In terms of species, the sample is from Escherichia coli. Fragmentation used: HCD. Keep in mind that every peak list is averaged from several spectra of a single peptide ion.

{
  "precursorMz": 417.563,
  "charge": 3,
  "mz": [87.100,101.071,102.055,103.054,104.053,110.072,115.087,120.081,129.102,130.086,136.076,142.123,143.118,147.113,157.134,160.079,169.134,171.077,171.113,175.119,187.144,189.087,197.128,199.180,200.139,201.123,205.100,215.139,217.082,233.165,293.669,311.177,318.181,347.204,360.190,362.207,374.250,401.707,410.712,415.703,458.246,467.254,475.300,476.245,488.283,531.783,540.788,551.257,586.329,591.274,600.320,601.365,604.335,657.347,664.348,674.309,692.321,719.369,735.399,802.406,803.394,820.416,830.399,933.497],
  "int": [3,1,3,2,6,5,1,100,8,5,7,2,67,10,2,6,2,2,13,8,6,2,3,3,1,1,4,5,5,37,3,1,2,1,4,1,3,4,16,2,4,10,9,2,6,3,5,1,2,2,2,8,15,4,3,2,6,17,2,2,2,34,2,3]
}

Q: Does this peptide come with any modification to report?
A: No reportable modification.

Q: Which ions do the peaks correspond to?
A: y1 at 147.113; y3 at 374.250; y4 at 475.300; y6 at 719.369; y6²⁺ at 360.190; y7 at 820.416; y7²⁺ at 410.712; y8 at 933.497; y8²⁺ at 467.254; y9²⁺ at 540.788; b2 at 171.113; b3 at 318.181; y1-H2O at 129.102; y1-NH3 at 130.086; y5-H2O at 586.329; y5-H2O²⁺ at 293.669; y7-H2O at 802.406; y7-NH3 at 803.394; y7-H2O²⁺ at 401.707; y8-H2O²⁺ at 458.246; y9-H2O²⁺ at 531.783; a2 at 143.118; internal LT-CO at 187.144; internal TD-CO at 189.087; internal LT-H2O at 197.128; internal LT at 215.139; internal TD at 217.082; internal FLT at 362.207; imm(E) at 102.055; imm(F) at 120.081

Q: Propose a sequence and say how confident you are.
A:
1. GLFLTDETARK (99%)